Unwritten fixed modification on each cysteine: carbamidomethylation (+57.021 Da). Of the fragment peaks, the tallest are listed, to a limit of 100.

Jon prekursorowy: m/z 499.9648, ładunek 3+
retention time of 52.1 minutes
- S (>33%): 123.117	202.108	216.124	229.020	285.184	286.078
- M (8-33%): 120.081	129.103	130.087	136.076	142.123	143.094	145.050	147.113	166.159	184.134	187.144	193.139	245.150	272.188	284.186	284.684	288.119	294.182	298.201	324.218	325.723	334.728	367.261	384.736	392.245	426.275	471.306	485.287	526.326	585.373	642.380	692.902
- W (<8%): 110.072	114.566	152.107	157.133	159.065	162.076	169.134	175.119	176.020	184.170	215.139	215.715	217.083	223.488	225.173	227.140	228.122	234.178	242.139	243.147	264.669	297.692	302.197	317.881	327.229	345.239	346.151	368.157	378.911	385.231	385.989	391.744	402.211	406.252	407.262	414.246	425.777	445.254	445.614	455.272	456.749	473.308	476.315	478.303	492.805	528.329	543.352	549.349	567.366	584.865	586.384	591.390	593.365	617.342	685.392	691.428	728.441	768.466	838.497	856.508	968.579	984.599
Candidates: {"LTDAIKQHLALFK": "90%"}
Formula: C70H116N18O18
Calculated monoisotopic mass: 1496.8715 Da
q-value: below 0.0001
Source protein: Uncharacterized protein (Esi_0136_0031, D7FJR1)
Organism: Ectocarpus siliculosus
Neutral mass: 1496.873 Da
Peak identities: y(1) +K at 147.113; y(2) +F at 294.182; y(3) +L at 407.262; y(4) +A at 478.303; y(5) +L at 591.390; y(6) +H at 728.441; y(7) +Q at 856.508; y(8) +K at 984.599; y(8)²⁺ at 492.805; y(9)²⁺ +I at 549.349; y(10)²⁺ +A at 584.865; y(12)²⁺ +TD at 692.902; b(2) +LT at 215.139; b(6) at 642.380; y(1)-H2O at 129.103; y(1)-NH3 at 130.087; b(8)-H2O²⁺ at 445.254; a(2) at 187.144; H immonium at 110.072; F immonium at 120.081

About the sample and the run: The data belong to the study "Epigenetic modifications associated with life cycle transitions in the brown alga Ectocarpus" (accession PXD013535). The origin of the sample is Ectocarpus siliculosus. The sample: strain: Ec32; material: histones from isolated nuclei; extract: acid-extracted histones, SDS-PAGE gel band, protease digest. Peptides were produced with trypsin as the protease. Instrument = Q Exactive HF-X; fragmentation = HCD.